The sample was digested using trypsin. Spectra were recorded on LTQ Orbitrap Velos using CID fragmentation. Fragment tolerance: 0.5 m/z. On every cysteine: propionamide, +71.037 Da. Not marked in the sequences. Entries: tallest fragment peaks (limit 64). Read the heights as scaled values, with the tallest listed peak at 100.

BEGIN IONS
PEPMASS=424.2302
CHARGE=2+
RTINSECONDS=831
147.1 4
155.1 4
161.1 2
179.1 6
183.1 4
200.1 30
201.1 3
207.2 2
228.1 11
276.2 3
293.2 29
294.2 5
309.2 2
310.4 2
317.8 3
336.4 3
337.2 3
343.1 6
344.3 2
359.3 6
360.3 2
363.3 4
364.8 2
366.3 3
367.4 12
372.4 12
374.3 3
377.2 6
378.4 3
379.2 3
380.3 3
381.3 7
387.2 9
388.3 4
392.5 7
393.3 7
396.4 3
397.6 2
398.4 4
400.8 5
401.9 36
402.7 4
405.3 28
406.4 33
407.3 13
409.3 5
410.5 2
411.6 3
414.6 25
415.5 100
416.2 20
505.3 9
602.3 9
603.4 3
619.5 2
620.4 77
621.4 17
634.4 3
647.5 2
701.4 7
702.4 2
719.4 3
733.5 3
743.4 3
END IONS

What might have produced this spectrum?
NIDKTEK
How sure: 0.99
Also possible: -

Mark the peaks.
415.5 precursor-H2O++ | 620.4 y(5) | 200.1 a(2) | 416.2 precursor-NH3++ | 621.4 y(5) iso1 | 367.4 y(6)++ | 228.1 b(2) | 505.3 y(4) | 602.3 y(5)-H2O | 701.4 b(6) | 377.2 y(3) | 343.1 b(3) | 147.1 y(1) | 733.5 y(6) | 276.2 y(2) | 702.4 b(6) iso1

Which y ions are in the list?
y1, y2, y3, y4, y5 and y6.

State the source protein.
Peptidase, M24 family (CD630_22610, Q185D0), residues 261 to 267.

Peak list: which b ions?
b2, b3 and b6.

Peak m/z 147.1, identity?
Assignment for m/z 147.1: y(1), i.e. the last residue (K), charge 1+.